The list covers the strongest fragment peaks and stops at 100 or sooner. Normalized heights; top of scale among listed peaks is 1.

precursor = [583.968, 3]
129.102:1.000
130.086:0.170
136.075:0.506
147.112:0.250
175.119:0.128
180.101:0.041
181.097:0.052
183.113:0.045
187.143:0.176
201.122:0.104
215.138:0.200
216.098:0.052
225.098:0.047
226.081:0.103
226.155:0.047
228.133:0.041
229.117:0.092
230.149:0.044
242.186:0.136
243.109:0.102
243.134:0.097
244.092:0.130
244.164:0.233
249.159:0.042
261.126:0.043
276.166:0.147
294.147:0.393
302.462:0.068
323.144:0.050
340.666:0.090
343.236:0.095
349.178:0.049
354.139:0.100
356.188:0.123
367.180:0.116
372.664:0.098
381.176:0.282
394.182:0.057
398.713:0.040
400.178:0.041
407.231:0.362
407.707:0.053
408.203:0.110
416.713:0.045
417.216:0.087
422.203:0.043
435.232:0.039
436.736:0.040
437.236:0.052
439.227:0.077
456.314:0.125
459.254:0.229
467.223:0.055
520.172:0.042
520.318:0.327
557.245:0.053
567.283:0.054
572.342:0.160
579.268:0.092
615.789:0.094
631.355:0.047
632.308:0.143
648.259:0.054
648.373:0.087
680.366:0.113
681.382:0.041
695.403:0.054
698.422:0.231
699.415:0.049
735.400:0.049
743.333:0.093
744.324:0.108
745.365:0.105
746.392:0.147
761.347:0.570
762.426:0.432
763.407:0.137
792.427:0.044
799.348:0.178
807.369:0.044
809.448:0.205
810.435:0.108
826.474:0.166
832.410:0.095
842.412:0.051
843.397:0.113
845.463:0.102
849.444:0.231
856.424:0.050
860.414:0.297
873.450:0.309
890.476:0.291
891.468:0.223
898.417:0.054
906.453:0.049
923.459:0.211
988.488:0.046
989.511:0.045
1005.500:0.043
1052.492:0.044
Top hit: LKEM[+15.9949]NEVQNQLLM[+15.9949]K [0.99]
Chemical formula: C73H128N20O25S2 | Backbone bonds with an ion: 9 of 13 | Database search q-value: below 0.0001 | Precursor neutral mass: 1748.882 Da
Fragment ions: 129.102 y(1)-H2O; 130.086 y(1)-NH3; 147.112 y(1); 230.149 y(2)-CH4SO; 242.186 b(2); 294.147 y(2); 343.236 a(3); 372.664 b(6)-NH3++; 381.176 b(6)++; 407.231 y(3); 422.203 b(7)-NH3++; 456.314 y(4)-CH4SO; 520.172 internal EM[+15.9949]NE; 520.318 y(4); 615.789 b(10)++; 631.355 y(5)-NH3; 632.308 b(5); 648.373 y(5); 698.422 y(6)-CH4SO; 743.333 b(6)-H2O; 744.324 b(6)-NH3; 761.347 b(6); 826.474 y(7)-CH4SO; 842.412 b(7)-H2O; 843.397 b(7)-NH3; 860.414 b(7); 873.450 y(7)-NH3; 890.476 y(7)
Looks chimeric with: GGHAAYGQGVNYITNPK (3+, m/z 582.96): 244.164 y(2); 323.144 b(4); 394.182 b(5); 459.254 y(4); 557.245 b(6); 572.342 y(5); 735.400 y(6); 799.348 b(9); 849.444 y(7); 898.417 b(10)

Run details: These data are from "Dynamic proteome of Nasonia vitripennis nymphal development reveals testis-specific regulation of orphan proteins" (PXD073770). Taxon: Nasonia vitripennis. The peptides come from proteins digested with trypsin. Recorded on Q Exactive HF.